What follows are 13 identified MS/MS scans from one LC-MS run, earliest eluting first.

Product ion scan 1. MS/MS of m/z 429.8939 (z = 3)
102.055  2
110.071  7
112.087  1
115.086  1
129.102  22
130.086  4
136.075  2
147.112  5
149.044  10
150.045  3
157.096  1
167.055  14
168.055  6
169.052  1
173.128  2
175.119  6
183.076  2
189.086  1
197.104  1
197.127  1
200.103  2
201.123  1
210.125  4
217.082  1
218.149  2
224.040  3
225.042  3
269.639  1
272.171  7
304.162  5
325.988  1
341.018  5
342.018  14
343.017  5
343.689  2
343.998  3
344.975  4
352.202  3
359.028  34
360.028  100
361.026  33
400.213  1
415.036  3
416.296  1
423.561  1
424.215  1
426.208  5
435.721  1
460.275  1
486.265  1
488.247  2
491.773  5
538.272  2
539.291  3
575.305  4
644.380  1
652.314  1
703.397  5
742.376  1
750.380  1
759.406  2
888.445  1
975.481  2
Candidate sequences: {"AQLSEDNNIRK": "90%"}
Explained intensity: 14%
Backbone bonds with an ion: 7 of 10
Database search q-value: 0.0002
Peak assignments: {"147.112": "y1", "416.296": "y3", "644.380": "y5", "759.406": "y6", "888.445": "y7", "975.481": "y8", "488.247": "y8^2+", "200.103": "b2", "400.213": "b4", "129.102": "y1-18", "130.086": "y1-17", "742.376": "y6-17", "435.721": "y7-18^2+", "183.076": "b2-17", "424.215": "precursor-17^3+", "102.055": "E immonium", "112.087": "R-17 immonium"}

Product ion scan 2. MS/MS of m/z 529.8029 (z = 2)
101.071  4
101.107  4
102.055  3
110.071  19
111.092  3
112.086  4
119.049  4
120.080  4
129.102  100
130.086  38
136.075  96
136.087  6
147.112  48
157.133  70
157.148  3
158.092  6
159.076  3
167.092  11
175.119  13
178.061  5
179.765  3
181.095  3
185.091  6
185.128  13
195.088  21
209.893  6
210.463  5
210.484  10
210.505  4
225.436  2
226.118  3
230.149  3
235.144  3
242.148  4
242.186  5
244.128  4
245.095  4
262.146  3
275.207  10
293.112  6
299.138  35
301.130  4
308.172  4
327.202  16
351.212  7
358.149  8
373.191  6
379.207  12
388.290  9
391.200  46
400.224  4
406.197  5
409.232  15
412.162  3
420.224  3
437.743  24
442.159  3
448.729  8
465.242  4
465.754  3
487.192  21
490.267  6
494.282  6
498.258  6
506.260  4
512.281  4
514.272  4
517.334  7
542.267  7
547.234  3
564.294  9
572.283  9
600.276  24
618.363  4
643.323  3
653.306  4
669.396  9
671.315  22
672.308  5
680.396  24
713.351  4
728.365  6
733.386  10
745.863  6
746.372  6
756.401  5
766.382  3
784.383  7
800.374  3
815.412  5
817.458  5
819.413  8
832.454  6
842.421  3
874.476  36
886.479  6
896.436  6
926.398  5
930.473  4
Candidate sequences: {"AIGHYELKK": "99%"}
Explained intensity: 62%
Backbone bonds with an ion: 8 of 8
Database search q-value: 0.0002
Peak assignments: {"147.112": "y1", "275.207": "y2", "388.290": "y3", "517.334": "y4", "680.396": "y5", "817.458": "y6", "409.232": "y6^2+", "874.476": "y7", "437.743": "y7^2+", "494.282": "y8^2+", "185.128": "b2", "242.148": "b3", "379.207": "b4", "542.267": "b5", "671.315": "b6", "129.102": "y1-18", "130.086": "y1-17", "400.224": "y6-18^2+", "653.306": "b6-18", "766.382": "b7-18", "157.133": "a2", "351.212": "a4", "514.272": "a5", "167.092": "int(GH-28)", "195.088": "int(GH)", "242.186": "int(LK)", "293.112": "int(YE)", "301.130": "int(HY)", "308.172": "int(IGH)", "358.149": "int(GHY)", "406.197": "int(YEL)", "487.192": "int(GHYE)", "101.107": "K immonium", "102.055": "E immonium", "110.071": "H immonium", "136.075": "Y immonium"}

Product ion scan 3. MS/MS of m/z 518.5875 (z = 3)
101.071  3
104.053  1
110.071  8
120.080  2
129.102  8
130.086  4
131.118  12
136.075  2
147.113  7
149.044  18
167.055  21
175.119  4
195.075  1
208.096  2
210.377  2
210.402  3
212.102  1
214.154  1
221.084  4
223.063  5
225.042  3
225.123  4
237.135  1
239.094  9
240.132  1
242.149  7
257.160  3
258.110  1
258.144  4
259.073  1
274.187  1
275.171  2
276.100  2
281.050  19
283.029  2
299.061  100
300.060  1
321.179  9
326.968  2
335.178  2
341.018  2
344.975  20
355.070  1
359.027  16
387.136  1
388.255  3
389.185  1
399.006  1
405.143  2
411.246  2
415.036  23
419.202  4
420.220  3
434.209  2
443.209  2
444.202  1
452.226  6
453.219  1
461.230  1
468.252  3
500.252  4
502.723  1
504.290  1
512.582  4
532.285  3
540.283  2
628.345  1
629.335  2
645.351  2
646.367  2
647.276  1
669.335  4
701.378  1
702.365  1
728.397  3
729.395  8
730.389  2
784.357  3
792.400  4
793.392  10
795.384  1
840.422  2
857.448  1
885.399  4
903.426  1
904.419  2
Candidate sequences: {"FRDLHTDEEHVR": "90%"}
Explained intensity: 11%
Backbone bonds with an ion: 9 of 11
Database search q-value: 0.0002
Peak assignments: {"175.119": "y1", "274.187": "y2", "411.246": "y3", "540.283": "y4", "784.357": "y6", "885.399": "y7", "419.202": "b3", "532.285": "b4", "669.335": "b5", "335.178": "b5^2+", "443.209": "b7^2+", "257.160": "y2-17", "502.723": "y8-18^2+", "434.209": "b7-18^2+", "504.290": "a4", "512.582": "precursor-18^3+", "110.071": "H immonium", "120.080": "F immonium"}

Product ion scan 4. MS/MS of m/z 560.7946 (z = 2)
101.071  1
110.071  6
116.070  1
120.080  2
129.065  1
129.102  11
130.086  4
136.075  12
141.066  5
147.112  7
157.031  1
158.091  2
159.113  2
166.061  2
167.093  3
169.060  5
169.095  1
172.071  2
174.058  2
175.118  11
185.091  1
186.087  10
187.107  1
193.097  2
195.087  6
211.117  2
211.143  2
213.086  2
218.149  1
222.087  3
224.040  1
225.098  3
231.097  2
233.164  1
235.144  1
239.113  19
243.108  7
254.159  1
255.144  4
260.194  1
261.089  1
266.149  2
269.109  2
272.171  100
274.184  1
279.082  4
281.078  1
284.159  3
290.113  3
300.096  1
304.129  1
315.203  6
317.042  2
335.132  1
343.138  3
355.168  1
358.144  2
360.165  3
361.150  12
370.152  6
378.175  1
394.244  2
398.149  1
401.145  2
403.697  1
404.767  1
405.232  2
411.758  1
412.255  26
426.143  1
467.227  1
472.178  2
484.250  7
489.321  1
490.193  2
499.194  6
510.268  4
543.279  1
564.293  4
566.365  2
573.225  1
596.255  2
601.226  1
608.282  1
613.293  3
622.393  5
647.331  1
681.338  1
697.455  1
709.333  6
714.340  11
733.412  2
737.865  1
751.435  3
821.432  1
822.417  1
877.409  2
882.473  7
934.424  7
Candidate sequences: {"THMEPLPPAK": "99%"}
Explained intensity: 31%
Backbone bonds with an ion: 9 of 9
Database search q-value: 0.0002
Peak assignments: {"147.112": "y1", "218.149": "y2", "315.203": "y3", "412.255": "y4", "622.393": "y6", "751.435": "y7", "882.473": "y8", "510.268": "y9^2+", "239.113": "b2", "370.152": "b3", "499.194": "b4", "596.255": "b5", "709.333": "b6", "355.168": "b6^2+", "403.697": "b7^2+", "129.102": "y1-18", "130.086": "y1-17", "394.244": "y4-18", "733.412": "y7-18", "211.117": "a2", "681.338": "a6", "266.149": "int(PPA)", "358.144": "int(MEP)", "398.149": "int(HME)", "110.071": "H immonium"}

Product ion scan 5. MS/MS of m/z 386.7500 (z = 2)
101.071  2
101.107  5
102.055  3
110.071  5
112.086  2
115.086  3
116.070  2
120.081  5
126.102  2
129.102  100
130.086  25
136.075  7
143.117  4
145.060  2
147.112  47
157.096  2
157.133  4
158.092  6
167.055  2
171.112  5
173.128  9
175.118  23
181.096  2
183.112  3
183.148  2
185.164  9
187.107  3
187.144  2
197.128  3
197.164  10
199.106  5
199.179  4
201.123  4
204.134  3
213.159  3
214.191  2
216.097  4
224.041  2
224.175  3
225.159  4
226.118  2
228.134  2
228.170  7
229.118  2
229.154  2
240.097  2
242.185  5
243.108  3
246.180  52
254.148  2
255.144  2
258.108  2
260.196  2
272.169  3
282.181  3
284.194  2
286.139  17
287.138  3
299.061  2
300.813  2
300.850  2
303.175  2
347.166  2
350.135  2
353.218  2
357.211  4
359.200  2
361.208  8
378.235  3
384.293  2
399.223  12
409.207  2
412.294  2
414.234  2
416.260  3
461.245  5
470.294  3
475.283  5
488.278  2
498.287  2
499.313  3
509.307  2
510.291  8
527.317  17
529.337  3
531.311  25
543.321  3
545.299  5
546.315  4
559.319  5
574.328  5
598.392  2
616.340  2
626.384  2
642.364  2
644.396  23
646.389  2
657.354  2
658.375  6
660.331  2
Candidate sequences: {"KLGIDVK": "99%"}
Explained intensity: 59%
Backbone bonds with an ion: 5 of 6
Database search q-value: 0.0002
Peak assignments: {"147.112": "y1", "246.180": "y2", "361.208": "y3", "531.311": "y5", "644.396": "y6", "242.185": "b2", "412.294": "b4", "527.317": "b5", "626.384": "b6", "129.102": "y1-18", "130.086": "y1-17", "228.170": "y2-18", "229.154": "y2-17", "224.175": "b2-18", "225.159": "b2-17", "282.181": "b3-17", "509.307": "b5-18", "510.291": "b5-17", "101.107": "a1", "214.191": "a2", "384.293": "a4", "598.392": "a6", "378.235": "precursor-17^2+", "284.194": "int(LGI)", "286.139": "int(GID)", "399.223": "int(LGID)"}

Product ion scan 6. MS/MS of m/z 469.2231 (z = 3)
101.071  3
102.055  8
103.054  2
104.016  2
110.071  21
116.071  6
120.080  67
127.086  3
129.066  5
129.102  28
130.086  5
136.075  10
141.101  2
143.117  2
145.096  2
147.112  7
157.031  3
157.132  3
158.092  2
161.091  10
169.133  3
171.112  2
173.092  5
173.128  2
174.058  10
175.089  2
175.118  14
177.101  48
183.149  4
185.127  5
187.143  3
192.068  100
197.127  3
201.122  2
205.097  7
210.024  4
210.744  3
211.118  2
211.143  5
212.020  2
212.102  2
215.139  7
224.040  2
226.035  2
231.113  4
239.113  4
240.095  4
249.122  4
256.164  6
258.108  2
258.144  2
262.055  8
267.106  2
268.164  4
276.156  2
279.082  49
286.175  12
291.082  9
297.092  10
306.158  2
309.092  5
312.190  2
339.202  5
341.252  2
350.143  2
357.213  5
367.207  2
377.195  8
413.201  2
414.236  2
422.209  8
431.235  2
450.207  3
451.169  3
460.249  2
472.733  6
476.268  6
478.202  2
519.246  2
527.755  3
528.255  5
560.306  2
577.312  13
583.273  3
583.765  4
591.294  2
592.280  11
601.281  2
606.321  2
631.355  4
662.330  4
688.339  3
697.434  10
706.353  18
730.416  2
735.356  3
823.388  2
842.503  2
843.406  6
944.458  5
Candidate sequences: {"GFEQTHETVAMR": "99%"}
Explained intensity: 36%
Backbone bonds with an ion: 9 of 11
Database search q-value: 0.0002
Peak assignments: {"175.118": "y1", "306.158": "y2", "377.195": "y3", "476.268": "y4", "577.312": "y5", "706.353": "y6", "843.406": "y7", "422.209": "y7^2+", "944.458": "y8", "472.733": "y8^2+", "601.281": "y10^2+", "205.097": "b2", "158.092": "y1-17", "688.339": "y6-18", "413.201": "y7-18^2+", "527.755": "y9-18^2+", "592.280": "y10-18^2+", "177.101": "a2", "101.071": "Q immonium", "102.055": "E immonium", "110.071": "H immonium", "120.080": "F immonium"}

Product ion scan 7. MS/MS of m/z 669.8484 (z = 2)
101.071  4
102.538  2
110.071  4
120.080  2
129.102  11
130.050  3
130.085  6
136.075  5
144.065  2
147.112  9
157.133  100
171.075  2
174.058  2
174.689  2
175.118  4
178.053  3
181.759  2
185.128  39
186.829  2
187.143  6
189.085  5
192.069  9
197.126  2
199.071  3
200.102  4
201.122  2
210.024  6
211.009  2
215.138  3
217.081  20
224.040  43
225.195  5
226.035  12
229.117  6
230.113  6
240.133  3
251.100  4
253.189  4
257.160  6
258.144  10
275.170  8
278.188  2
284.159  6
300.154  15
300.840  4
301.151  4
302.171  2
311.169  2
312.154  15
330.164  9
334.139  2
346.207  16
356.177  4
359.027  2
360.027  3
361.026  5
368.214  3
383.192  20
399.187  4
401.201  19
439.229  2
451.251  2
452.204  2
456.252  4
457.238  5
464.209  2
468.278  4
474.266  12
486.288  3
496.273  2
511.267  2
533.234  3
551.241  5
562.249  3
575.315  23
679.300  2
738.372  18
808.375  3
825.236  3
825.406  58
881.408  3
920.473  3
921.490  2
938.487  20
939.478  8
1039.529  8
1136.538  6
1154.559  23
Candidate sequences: {"AIDTLSYTQAQK": "99%"}
Explained intensity: 74%
Backbone bonds with an ion: 10 of 11
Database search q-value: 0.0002
Peak assignments: {"147.112": "y1", "275.170": "y2", "346.207": "y3", "474.266": "y4", "575.315": "y5", "738.372": "y6", "825.406": "y7", "938.487": "y8", "1039.529": "y9", "1154.559": "y10", "185.128": "b2", "300.154": "b3", "401.201": "b4", "129.102": "y1-18", "130.085": "y1-17", "257.160": "y2-18", "258.144": "y2-17", "456.252": "y4-18", "457.238": "y4-17", "808.375": "y7-17", "920.473": "y8-18", "511.267": "y9-18^2+", "383.192": "b4-18", "496.273": "b5-18", "157.133": "a2", "187.143": "int(TL-28)", "189.085": "int(DT-28)", "197.126": "int(TL-18)", "199.071": "int(DT-18)", "200.102": "int(QA)", "201.122": "int(LS)", "215.138": "int(TL)", "217.081": "int(DT)", "229.117": "int(ID)", "230.113": "int(TQ)", "251.100": "int(SY)", "284.159": "int(TLS-18)", "301.151": "int(TQA)", "302.171": "int(TLS)", "312.154": "int(IDT-18)", "330.164": "int(IDT)", "464.209": "int(YTQA)", "101.071": "Q immonium", "136.075": "Y immonium"}

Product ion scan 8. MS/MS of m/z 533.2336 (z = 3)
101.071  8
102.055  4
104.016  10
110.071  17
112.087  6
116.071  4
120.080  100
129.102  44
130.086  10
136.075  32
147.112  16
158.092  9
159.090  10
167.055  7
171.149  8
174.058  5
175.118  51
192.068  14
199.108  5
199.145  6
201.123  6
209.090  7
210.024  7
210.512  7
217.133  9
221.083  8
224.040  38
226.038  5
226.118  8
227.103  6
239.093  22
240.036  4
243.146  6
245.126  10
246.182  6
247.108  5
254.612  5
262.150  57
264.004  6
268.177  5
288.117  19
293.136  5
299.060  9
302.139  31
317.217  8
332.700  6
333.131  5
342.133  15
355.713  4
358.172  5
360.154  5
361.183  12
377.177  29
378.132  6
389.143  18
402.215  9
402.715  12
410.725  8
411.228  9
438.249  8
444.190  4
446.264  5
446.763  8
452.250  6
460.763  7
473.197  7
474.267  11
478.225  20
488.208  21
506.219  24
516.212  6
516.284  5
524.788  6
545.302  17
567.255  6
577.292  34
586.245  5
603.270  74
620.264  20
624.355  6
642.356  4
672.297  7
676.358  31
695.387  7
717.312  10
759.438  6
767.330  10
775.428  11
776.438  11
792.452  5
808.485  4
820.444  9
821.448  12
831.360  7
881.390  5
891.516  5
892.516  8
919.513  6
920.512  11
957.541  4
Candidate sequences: {"NKDDFFNNPESDR": "98%"}
Explained intensity: 34%
Backbone bonds with an ion: 10 of 12
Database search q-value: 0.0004
Peak assignments: {"175.118": "y1", "377.177": "y3", "506.219": "y4", "603.270": "y5", "302.139": "y5^2+", "717.312": "y6", "831.360": "y7", "243.146": "b2", "358.172": "b3", "473.197": "b4", "620.264": "b5", "767.330": "b6", "158.092": "y1-17", "360.154": "y3-17", "488.208": "y4-18", "586.245": "y5-17", "293.136": "y5-18^2+", "226.118": "b2-17", "102.055": "E immonium", "112.087": "R-17 immonium", "120.080": "F immonium"}

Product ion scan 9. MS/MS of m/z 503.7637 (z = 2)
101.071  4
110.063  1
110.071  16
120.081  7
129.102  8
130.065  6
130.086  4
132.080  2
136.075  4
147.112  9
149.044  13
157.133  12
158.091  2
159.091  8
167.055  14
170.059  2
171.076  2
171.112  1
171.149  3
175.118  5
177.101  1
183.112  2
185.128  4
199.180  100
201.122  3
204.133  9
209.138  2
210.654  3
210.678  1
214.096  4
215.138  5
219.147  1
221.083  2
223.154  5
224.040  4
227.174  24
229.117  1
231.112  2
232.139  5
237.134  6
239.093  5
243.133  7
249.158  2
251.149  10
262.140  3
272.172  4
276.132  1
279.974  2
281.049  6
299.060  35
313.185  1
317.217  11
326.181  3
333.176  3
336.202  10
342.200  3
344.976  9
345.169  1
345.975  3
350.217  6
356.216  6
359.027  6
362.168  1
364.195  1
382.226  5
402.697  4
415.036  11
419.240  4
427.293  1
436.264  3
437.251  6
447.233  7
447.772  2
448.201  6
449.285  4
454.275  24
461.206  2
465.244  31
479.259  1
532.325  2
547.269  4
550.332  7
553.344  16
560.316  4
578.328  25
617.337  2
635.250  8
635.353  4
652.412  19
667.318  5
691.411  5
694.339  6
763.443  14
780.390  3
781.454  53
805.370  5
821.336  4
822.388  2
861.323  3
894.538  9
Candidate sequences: {"ALQFVDADK": "90%"}
Explained intensity: 11%
Backbone bonds with an ion: 7 of 8
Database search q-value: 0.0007
Peak assignments: {"147.112": "y1", "262.140": "y2", "333.176": "y3", "448.201": "y4", "547.269": "y5", "694.339": "y6", "822.388": "y7", "185.128": "b2", "313.185": "b3", "129.102": "y1-18", "130.086": "y1-17", "805.370": "y7-17", "402.697": "y7-18^2+", "157.133": "a2", "101.071": "Q immonium", "120.081": "F immonium"}
Further peaks fit a co-eluting peptide: LIEVVHIGK (2+), giving y2 204.133, b2 227.174, y3 317.217, b3 356.216, y4 454.275, y5 553.344, y6 652.412, b6 691.411, y7 781.454, y8 894.538

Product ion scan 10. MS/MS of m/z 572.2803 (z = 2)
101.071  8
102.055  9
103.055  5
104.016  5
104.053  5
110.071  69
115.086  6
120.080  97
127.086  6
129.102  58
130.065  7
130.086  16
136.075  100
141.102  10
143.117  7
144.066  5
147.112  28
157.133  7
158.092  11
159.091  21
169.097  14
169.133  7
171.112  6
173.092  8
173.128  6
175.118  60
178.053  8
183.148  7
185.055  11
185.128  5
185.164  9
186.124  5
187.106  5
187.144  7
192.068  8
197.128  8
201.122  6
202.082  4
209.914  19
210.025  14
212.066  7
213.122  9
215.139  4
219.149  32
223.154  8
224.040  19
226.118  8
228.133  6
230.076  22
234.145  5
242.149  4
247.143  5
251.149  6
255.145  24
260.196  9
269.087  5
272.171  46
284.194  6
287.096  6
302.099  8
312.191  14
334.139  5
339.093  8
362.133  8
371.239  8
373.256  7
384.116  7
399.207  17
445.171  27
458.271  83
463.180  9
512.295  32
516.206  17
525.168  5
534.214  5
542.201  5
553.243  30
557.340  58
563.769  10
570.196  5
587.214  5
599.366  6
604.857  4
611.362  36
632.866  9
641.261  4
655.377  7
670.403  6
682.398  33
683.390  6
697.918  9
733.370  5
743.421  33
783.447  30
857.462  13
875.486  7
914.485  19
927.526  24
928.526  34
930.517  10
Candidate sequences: {"DNGNWVSVPR": "99%"}
Explained intensity: 28%
Backbone bonds with an ion: 8 of 9
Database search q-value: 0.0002
Peak assignments: {"175.118": "y1", "272.171": "y2", "371.239": "y3", "458.271": "y4", "557.340": "y5", "743.421": "y6", "857.462": "y7", "914.485": "y8", "230.076": "b2", "287.096": "b3", "587.214": "b5", "158.092": "y1-17", "255.145": "y2-17", "212.066": "b2-18", "269.087": "b3-18", "384.116": "b4-17", "570.196": "b5-17", "202.082": "a2", "563.769": "precursor-17^2+", "159.091": "W immonium"}

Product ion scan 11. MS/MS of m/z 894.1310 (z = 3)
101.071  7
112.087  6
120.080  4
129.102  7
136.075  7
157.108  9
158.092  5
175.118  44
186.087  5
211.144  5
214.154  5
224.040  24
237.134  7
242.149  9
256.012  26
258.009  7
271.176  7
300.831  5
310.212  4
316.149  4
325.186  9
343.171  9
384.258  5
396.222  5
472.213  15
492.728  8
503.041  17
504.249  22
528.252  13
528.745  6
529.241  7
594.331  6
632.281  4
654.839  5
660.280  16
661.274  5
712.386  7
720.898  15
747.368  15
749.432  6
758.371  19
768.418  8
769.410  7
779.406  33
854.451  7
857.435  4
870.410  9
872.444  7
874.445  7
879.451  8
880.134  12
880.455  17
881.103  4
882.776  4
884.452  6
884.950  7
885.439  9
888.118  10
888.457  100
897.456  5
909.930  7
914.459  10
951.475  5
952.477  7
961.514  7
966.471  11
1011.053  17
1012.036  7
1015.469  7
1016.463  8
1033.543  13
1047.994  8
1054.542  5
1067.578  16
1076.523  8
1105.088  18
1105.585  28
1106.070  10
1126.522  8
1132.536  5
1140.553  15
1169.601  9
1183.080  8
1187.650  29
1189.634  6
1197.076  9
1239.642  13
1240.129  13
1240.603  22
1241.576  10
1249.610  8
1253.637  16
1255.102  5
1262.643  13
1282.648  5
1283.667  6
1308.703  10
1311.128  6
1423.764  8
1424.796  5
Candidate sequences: {"RGEEGMPLNAANPRPNNIYGQIIR": "99%"}
Explained intensity: 53%
Backbone bonds with an ion: 18 of 23
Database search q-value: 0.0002
Peak assignments: {"175.118": "y1", "749.432": "y6", "1187.650": "y10", "594.331": "y10^2+", "720.898": "y12^2+", "1011.053": "y18^2+", "1105.088": "y20^2+", "1169.601": "y21^2+", "1262.643": "y23^2+", "343.171": "b3", "472.213": "b4", "529.241": "b5", "660.280": "b6", "870.410": "b8", "492.728": "b9^2+", "528.252": "b10^2+", "1126.522": "b11", "747.368": "b14^2+", "909.930": "b17^2+", "966.471": "b18^2+", "1047.994": "b19^2+", "1076.523": "b20^2+", "1140.553": "b21^2+", "1197.076": "b22^2+", "1253.637": "b23^2+", "157.108": "y1-18", "158.092": "y1-17", "271.176": "y2-17", "384.258": "y3-17", "1423.764": "y12-17", "712.386": "y12-17^2+", "769.410": "y13-17^2+", "897.456": "y16-17^2+", "632.281": "a6", "888.118": "precursor-18^3+", "888.457": "precursor-17^3+", "186.087": "int(NA)", "211.144": "int(PL)", "214.154": "int(QI-28)", "242.149": "int(QI)", "325.186": "int(PLN)", "396.222": "int(PLNA)", "101.071": "Q immonium", "112.087": "R-17 immonium", "136.075": "Y immonium", "1105.585": "y20^2+ iso1"}

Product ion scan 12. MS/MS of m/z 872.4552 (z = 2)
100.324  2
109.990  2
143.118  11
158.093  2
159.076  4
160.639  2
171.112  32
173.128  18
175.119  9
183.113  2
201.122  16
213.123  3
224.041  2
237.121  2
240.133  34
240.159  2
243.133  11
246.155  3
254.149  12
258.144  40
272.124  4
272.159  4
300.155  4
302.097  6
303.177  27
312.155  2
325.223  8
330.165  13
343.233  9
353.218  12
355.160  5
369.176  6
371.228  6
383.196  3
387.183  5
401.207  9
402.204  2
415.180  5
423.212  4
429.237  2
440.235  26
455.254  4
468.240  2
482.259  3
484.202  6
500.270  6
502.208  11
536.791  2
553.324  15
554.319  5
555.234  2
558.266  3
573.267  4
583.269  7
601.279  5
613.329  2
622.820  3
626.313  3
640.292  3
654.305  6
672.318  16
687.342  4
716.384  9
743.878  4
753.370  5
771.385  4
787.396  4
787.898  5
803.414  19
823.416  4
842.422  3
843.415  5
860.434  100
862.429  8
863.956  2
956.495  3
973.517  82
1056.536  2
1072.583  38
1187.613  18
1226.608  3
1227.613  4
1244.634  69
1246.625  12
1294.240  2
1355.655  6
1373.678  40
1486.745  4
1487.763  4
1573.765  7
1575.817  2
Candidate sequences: {"VASLEGDVLGSYLHGAR": "99%"}
Explained intensity: 83%
Backbone bonds with an ion: 15 of 16
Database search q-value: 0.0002
Peak assignments: {"175.119": "y1", "246.155": "y2", "303.177": "y3", "440.235": "y4", "553.324": "y5", "716.384": "y6", "803.414": "y7", "860.434": "y8", "973.517": "y9", "1072.583": "y10", "536.791": "y10^2+", "1187.613": "y11", "1244.634": "y12", "622.820": "y12^2+", "1373.678": "y13", "687.342": "y13^2+", "743.878": "y14^2+", "787.396": "y15^2+", "171.112": "b2", "258.144": "b3", "371.228": "b4", "500.270": "b5", "672.318": "b7", "771.385": "b8", "158.093": "y1-17", "423.212": "y4-17", "842.422": "y8-18", "843.415": "y8-17", "956.495": "y9-17", "1227.613": "y12-17", "1355.655": "y13-18", "240.133": "b3-18", "353.218": "b4-18", "482.259": "b5-18", "654.305": "b7-18", "753.370": "b8-18", "143.118": "a2", "343.233": "a4", "159.076": "int(AS)", "173.128": "int(SL-28)", "183.113": "int(SL-18)", "201.122": "int(SL)", "243.133": "int(LE)", "254.149": "int(ASL-18)", "272.124": "int(GDV)", "272.159": "int(ASL)", "300.155": "int(LEG)", "302.097": "int(EGD)", "312.155": "int(SLE-18)", "330.165": "int(SLE)", "387.183": "int(SLEG)", "415.180": "int(LEGD)", "787.898": "y15^2+ iso1"}

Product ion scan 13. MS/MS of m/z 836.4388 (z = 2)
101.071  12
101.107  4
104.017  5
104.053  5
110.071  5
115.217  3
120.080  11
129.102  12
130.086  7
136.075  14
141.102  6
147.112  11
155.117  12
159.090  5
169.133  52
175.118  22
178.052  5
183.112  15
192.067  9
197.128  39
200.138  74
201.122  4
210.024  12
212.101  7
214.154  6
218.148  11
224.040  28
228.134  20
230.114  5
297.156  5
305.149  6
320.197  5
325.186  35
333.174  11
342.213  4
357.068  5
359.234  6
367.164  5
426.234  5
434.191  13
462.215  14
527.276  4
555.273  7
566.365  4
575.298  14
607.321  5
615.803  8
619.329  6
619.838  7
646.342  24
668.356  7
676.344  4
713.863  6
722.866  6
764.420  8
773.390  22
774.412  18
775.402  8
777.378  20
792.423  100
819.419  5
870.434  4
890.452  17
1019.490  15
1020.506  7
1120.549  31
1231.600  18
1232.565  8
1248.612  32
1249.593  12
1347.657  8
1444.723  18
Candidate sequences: {"NLPVQTELMALEDAK": "99%"}
Explained intensity: 55%
Backbone bonds with an ion: 13 of 14
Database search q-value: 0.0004
Peak assignments: {"147.112": "y1", "218.148": "y2", "333.174": "y3", "462.215": "y4", "575.298": "y5", "646.342": "y6", "777.378": "y7", "890.452": "y8", "1019.490": "y9", "1120.549": "y10", "1248.612": "y11", "1347.657": "y12", "1444.723": "y13", "722.866": "y13^2+", "228.134": "b2", "325.186": "b3", "129.102": "y1-18", "130.086": "y1-17", "201.122": "y2-17", "615.803": "y11-18^2+", "713.863": "y13-18^2+", "200.138": "a2", "169.133": "int(PV-28)", "197.128": "int(PV)", "212.101": "int(QT-18)", "230.114": "int(QT)", "426.234": "int(PVQT)", "555.273": "int(PVQTE)", "668.356": "int(PVQTEL)", "101.071": "Q immonium", "101.107": "K immonium", "104.053": "M immonium"}

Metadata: The protease used was trypsin. Spectrometer: Q Exactive HF.